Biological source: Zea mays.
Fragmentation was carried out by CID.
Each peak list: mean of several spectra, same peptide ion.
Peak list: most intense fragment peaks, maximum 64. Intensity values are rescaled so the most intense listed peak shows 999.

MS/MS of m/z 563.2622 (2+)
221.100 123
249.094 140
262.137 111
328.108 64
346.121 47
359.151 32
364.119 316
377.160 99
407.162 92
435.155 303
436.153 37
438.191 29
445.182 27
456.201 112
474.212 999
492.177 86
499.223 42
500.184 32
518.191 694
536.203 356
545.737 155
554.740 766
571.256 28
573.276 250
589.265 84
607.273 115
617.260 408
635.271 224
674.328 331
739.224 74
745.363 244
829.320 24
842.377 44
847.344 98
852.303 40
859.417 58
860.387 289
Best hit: QHDATVPDDK
Match confidence: near certain
Elemental formula: C46H72N14O19 | Calculated mass: 1124.5098 Da | Share of listed intensity explained: 70% | Order not shown by the fragments: D9-K10
Fragment matches: 249.09 is b2-NH3; 262.14 is y2; 328.11 is PDD internal; 359.15 is y3-H2O; 364.12 is b3-NH3; 377.16 is y3; 435.16 is b4-NH3; 436.15 is b4-NH3 13C; 456.20 is y4-H2O; 474.21 is y4; 499.22 is y9^2; 536.20 is b5-NH3; 554.74 is prec-NH3^2; 573.28 is y5; 635.27 is b6-NH3; 674.33 is y6; 745.36 is y7; 842.38 is y8-H2O; 847.34 is b8-NH3; 860.39 is y8